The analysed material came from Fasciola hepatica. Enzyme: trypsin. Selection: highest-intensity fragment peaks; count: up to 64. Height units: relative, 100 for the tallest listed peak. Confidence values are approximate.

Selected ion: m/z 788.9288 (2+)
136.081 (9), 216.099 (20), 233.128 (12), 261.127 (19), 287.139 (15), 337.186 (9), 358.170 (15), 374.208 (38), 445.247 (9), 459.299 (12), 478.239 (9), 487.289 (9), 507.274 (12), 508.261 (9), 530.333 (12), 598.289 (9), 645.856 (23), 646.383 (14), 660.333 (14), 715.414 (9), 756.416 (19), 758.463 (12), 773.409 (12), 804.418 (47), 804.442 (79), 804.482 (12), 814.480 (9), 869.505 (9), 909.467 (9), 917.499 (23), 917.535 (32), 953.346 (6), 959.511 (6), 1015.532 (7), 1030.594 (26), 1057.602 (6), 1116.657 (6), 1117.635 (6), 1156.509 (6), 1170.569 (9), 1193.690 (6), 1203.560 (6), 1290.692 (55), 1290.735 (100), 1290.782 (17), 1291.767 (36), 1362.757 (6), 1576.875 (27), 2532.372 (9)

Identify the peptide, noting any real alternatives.
NTAPYLLPSLAFNR - 0.99

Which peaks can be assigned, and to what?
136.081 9 none
216.099 20 b2
233.128 12 none
261.127 19 none
287.139 15 b3
337.186 9 none
358.170 15 none
374.208 38 int. PYL
445.247 9 int. APYL
459.299 12 none
478.239 9 none
487.289 9 none
507.274 12 y4
508.261 9 none
530.333 12 none
598.289 9 none
645.856 23 y11++
646.383 14 none
660.333 14 b6
715.414 9 none
756.416 19 none
758.463 12 none
773.409 12 b7
804.418 47 none
804.442 79 y7
804.482 12 none
814.480 9 none
869.505 9 none
909.467 9 none
917.499 23 none
917.535 32 y8
953.346 6 none
959.511 6 none
1015.532 7 none
1030.594 26 y9
1057.602 6 none
1116.657 6 none
1117.635 6 none
1156.509 6 none
1170.569 9 none
1193.690 6 y10
1203.560 6 none
1290.692 55 none
1290.735 100 y11
1290.782 17 none
1291.767 36 none
1362.757 6 none
1576.875 27 none
2532.372 9 none